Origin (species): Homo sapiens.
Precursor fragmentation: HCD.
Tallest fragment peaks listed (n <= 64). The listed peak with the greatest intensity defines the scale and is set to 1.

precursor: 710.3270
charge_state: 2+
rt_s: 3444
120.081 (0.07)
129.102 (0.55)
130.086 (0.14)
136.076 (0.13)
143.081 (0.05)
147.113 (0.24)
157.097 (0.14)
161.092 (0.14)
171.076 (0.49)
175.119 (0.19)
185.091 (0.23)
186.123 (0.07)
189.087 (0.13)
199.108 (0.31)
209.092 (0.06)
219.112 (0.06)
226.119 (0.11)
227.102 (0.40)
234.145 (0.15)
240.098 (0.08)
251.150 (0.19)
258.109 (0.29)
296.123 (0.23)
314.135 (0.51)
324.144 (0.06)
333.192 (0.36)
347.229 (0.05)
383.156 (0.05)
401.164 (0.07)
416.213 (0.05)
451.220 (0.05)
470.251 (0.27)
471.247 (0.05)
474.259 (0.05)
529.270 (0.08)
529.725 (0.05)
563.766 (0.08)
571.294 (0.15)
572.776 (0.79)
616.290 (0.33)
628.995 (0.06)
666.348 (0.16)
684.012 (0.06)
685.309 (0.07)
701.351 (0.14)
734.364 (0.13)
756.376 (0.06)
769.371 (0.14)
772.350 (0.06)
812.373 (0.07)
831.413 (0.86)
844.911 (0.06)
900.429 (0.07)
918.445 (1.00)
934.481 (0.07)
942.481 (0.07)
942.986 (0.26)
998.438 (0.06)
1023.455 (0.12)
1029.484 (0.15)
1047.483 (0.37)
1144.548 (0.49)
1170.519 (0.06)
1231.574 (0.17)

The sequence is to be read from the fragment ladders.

A neutral mass of 1418.639 Da follows from the precursor at m/z 710.3270 with charge 2+.

Beginning at water plus a proton (19.018), read the y ions from the C-terminus:
y1 147.113: +128.095 = K
y2 333.192: +186.079 = W
y3 470.251: +137.059 = H
y4 571.294: +101.043 = T
y5 734.364: +163.070 = Y
y6 831.413: +97.049 = P
y7 918.445: +87.032 = S
y8 1047.483: +129.038 = E
y9 1144.548: +97.065 = P
y10 1231.574: +87.026 = S
Whole peptide (MH+) minus the last y ion: 188.07 = a gap that may be G + M, or S + T (this step gives no order)

Partial sequence: [188.07]SPESPYTHWK.

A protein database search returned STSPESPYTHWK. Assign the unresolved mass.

188.07 Da is ST, whose residues add up to 188.080.
Total: 1418.647 Da calculated, 1418.639 Da from the precursor.

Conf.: 99%
Identified fragments:
129.102  y1-H2O
130.086  y1-NH3
136.076  Imm-Y
147.113  y1
157.097  internal SP-CO
161.092  a2
171.076  b2-H2O
185.091  internal SP
189.087  b2
199.108  internal PE-CO
209.092  internal PE-H2O
227.102  internal PE
258.109  b3-H2O
296.123  internal SPE-H2O
314.135  internal SPE
324.144  internal HW
333.192  y2
401.164  internal SPES
416.213  y6^2+
470.251  y3
563.766  y9-H2O^2+
571.294  y4
572.776  y9^2+
616.290  y10^2+
685.309  internal PYTHW
734.364  y5
831.413  y6
900.429  y7-H2O
918.445  y7
1029.484  y8-H2O
1047.483  y8
1144.548  y9
1231.574  y10